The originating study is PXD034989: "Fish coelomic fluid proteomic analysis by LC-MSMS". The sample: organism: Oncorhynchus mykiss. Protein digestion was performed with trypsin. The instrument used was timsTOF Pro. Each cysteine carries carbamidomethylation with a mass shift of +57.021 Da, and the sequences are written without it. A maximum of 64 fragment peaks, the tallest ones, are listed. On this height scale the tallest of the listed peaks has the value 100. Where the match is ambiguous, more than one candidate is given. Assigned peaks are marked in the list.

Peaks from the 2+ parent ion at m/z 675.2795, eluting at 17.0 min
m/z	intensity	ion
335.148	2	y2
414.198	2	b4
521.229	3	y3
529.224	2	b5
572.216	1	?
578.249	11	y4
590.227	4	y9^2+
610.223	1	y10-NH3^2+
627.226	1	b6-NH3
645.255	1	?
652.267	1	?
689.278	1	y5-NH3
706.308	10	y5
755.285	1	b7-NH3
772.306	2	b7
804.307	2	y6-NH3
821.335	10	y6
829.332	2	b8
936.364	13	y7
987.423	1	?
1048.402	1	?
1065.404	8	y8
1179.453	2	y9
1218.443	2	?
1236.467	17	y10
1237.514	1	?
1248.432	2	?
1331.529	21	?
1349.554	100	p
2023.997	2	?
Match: IGNEDDQGWCR
Assignment confidence: 0.99
Modified residues: only the fixed ones
Molecular formula: C54H80N18O21S
Calculated mass: 1348.5466 Da
Precursor mass error: -1.6 ppm
Intensity explained: 85%
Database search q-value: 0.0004
Order not shown by the fragments: C10-R11